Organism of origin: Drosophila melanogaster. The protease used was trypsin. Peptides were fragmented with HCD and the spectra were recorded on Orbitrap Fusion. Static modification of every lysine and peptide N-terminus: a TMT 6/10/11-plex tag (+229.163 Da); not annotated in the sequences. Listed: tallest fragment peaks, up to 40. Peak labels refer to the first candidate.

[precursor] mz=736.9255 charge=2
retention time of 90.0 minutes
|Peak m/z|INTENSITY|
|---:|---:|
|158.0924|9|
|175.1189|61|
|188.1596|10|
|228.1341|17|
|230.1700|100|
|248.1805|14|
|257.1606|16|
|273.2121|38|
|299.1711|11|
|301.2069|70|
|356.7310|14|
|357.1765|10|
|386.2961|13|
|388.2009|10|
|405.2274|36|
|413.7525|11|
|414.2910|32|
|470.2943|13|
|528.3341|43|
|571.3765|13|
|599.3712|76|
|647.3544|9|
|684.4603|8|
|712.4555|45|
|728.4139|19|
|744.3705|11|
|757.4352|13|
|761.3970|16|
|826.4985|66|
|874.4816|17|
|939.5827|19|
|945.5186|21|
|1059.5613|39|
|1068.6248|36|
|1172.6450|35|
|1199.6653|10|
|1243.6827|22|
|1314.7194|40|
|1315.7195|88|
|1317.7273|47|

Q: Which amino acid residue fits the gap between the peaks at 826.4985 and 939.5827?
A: The distance between the peaks is 113.0842, which fits the residue mass of leucine or isoleucine (L/I), 113.0841.

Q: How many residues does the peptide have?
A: 11 residues in total.

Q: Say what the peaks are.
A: y1 = 175.1189; y3 = 405.2274; y5 = 647.3544; y6 = 761.3970; y7 = 874.4816; y8 = 945.5186; y9 = 1059.5613; y10 = 1172.6450; b1 = 301.2069; b2 = 414.2910; b3 = 528.3341; b4 = 599.3712; b5 = 712.4555; b6 = 826.4985; b7 = 939.5827; b8 = 1068.6248; b9 = 1199.6653; y1-NH3 = 158.0924; y2-NH3 = 257.1606; y3-NH3 = 388.2009; y6-NH3 = 744.3705; a1 = 273.2121; a2 = 386.2961; a4 = 571.3765; a5 = 684.4603; precursor-NH3++ = 728.4139; internal-LN = 228.1341; internal-LNA = 299.1711; internal-NLE = 357.1765; intact tag = 230.1700

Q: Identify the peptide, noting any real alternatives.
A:
1. ALNAINLEMVR 0.99

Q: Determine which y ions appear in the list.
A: y1, y3, y5, y6, y7, y8, y9 and y10.

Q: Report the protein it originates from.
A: 3-hydroxyisobutyryl-CoA hydrolase, mitochondrial (Hibch, Q86BP1), residues 65 to 75.

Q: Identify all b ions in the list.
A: b1, b2, b3, b4, b5, b6, b7, b8 and b9.

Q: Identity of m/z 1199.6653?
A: It is b9 at m/z 1199.6653: the first 9 residues (ALNAINLEM), charge 1+.